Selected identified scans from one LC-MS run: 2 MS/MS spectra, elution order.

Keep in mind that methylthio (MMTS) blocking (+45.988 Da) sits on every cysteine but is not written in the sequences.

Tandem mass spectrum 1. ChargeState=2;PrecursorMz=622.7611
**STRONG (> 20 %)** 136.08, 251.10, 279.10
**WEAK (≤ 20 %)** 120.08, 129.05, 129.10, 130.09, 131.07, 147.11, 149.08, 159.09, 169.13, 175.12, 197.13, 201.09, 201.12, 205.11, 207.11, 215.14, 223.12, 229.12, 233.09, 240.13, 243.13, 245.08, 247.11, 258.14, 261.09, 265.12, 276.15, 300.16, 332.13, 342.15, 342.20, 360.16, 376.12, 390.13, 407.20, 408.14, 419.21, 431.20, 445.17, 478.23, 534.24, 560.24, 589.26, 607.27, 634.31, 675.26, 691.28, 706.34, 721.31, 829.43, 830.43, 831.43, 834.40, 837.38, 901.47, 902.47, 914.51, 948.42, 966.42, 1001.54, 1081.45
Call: YDEMVEAMEK
Est. probability: 0.99
Not ruled out: none close
Fragment ions: immonium Y = 136.08; b2 = 279.10; a2 = 251.10; y6 = 706.34; y4 = 478.23; y5 = 607.27; y7 = 837.38; y9 = 1081.45; y8 = 966.42; b3 = 408.14; y3 = 407.20; y1 = 147.11; y1-18 = 129.10; y2 = 276.15; int DE = 245.08; y2-18 = 258.14; int VE = 229.12; int VEA = 300.16; int DEM = 376.12; b2-18 = 261.09; y1-17 = 130.09; y5-18 = 589.26; int EMV = 360.16; int EAM = 332.13; int MVEA = 431.20; y8-18 = 948.42; int EA = 201.09; int EMV-18 = 342.15; int VE-28 = 201.12; b3-18 = 390.13

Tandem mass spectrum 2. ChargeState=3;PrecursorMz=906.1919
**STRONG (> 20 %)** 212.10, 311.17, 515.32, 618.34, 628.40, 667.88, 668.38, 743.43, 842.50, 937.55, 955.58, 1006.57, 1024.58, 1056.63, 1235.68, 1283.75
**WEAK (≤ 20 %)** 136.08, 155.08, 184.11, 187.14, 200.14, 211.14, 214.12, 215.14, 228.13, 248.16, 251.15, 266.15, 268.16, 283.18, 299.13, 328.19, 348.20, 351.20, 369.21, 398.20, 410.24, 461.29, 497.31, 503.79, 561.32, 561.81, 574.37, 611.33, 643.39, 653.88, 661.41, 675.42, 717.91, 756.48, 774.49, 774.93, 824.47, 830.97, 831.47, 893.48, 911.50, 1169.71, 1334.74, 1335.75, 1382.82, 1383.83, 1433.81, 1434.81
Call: IPIHLTVYSPNVVNLTLVDLPGLTK
Est. probability: 0.99
Not ruled out: none close
Fragment ions: y5 = 515.32; int PN = 212.10; y8 = 842.50; y10 = 1056.63; b9 = 1024.58; y7 = 743.43; y6 = 628.40; b11 = 1235.68; y9 = 955.58; int PNV = 311.17; b8 = 937.55; b9-18 = 1006.57; b11(2+) = 618.34; b12(2+) iso1 = 668.38; y12 = 1283.75; b12(2+) = 667.88; b7 = 774.49; b12 iso1 = 1335.75; b12 = 1334.74; b4 = 461.29; y2 = 248.16; int NV = 214.12; b5 = 574.37; b7-18 = 756.48; y11 = 1169.71; immonium Y = 136.08; int LPG = 268.16; b13 iso1 = 1434.81; b13 = 1433.81; int PNVV = 410.24; int SPN = 299.13; int PGLT = 369.21; y5-18 = 497.31; int NL-28 = 200.14; b6 = 675.42; y13 iso1 = 1383.83; int LT = 215.14; int NL = 228.13; int PN-28 = 184.11; y13 = 1382.82; int PG = 155.08; b15(2+) iso1 = 831.47; int LT-28 = 187.14; b9-18(2+) = 503.79; b10(2+) = 561.32; int IH = 251.15; int SPNV = 398.20; int PIH = 348.20; b15(2+) = 830.97; int LVD = 328.19; b2 = 211.14

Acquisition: The analysed material came from Marchantia polymorpha. Digested with trypsin. Instrument: Orbitrap Exploris 480 (fragmentation by HCD).